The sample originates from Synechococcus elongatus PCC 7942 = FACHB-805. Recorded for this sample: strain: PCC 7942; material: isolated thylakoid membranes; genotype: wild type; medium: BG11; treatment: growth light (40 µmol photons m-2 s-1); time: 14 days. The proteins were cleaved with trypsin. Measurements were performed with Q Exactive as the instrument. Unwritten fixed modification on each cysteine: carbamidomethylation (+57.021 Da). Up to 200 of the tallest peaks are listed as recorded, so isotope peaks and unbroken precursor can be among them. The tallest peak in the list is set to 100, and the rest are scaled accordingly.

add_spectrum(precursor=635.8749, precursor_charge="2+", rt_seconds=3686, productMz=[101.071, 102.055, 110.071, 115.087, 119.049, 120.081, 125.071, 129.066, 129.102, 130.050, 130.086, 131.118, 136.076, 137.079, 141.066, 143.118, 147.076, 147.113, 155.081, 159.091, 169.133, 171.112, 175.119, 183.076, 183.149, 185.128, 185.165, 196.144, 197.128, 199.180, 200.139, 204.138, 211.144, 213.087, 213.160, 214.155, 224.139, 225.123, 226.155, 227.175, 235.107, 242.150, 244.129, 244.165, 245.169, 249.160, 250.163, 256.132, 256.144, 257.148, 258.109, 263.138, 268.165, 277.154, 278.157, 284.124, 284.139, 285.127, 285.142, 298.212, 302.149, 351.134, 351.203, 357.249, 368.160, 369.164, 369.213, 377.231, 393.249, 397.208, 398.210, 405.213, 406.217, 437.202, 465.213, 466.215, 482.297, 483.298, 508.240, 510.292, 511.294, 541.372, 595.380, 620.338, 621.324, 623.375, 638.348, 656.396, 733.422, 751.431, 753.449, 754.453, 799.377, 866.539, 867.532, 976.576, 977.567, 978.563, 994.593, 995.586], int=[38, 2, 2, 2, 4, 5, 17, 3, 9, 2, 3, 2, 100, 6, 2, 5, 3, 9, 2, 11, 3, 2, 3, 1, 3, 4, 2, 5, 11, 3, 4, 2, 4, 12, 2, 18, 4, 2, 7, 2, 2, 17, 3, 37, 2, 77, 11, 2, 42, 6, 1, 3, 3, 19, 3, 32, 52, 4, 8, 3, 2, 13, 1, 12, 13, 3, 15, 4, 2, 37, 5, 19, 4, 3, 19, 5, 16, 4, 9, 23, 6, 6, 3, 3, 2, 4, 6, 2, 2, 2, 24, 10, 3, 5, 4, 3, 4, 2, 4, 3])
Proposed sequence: YIQLPDALLPK, almost certain
Modifications: none | Calculated mass: 1269.7333 Da | Backbone bonds with an ion: 8 of 10 | Taxon: Synechococcus elongatus | Neutral mass: 1269.735 Da | Peptide ends: one end was not made by the enzyme | Order taken from the database: Y1-I2, A7-L8
Annotated peaks:
ion	m/z
imm(Y)	136.076
a2	249.160
imm(Q)	101.071
y2	244.165
int(LPDA)	397.208
int(PDA)	284.124
y7	753.449
int(PDALL)	510.292
b3	405.213
b2	277.154
y3	357.249
a2 isotope	250.163
y7 isotope	754.453
y1-H2O	129.102
y1	147.113
y2-H2O	226.155
y5	541.372
int(PDALL) isotope	511.294
imm(Y) isotope	137.079
int(LPDA) isotope	398.210
y8	866.539
y7²⁺	377.231
y9-NH3	977.567
y9	994.593
b3 isotope	406.217
int(PDA) isotope	285.127
int(ALL)	298.212
b2 isotope	278.157
y1-NH3	130.086
y9-H2O	976.576
y2 isotope	245.169
y9-NH3 isotope	978.563
y6	656.396